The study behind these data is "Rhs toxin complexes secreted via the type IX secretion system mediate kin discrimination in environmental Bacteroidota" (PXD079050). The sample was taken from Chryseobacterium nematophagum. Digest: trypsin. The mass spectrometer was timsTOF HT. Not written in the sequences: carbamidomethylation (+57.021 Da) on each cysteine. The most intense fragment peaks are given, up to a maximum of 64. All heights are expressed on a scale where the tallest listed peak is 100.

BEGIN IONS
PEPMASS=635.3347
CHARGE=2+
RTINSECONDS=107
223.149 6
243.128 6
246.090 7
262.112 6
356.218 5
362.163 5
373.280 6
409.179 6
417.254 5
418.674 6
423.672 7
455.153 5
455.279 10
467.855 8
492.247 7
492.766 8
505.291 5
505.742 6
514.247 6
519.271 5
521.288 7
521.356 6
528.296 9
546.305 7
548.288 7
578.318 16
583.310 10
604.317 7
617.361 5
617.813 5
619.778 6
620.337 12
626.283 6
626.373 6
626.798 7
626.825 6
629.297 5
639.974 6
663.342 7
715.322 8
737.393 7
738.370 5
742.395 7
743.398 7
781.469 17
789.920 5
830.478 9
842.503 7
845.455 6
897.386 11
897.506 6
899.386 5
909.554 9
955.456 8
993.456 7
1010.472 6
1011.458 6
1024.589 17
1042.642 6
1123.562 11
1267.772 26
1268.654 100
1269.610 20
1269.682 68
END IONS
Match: NMDKFNFLIK - 0.99
Chemical formula: C59H92N14O15S; Monoisotopic mass: 1268.6587 Da; Mass error: -3.1 ppm; Explained intensity: 20%; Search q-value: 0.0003
Ions assigned: y8+ (1024.589), y6+ (781.469), y9++ (578.318), b9+ (1123.562), b7+ (897.386), y7++ (455.279), y7+ (909.554), b2+ (246.090), b8-NH3+ (993.456), y3+ (373.280), b8++ (505.742), precursor-NH3++ (626.825), b8+ (1010.472), y5-NH3+ (617.361)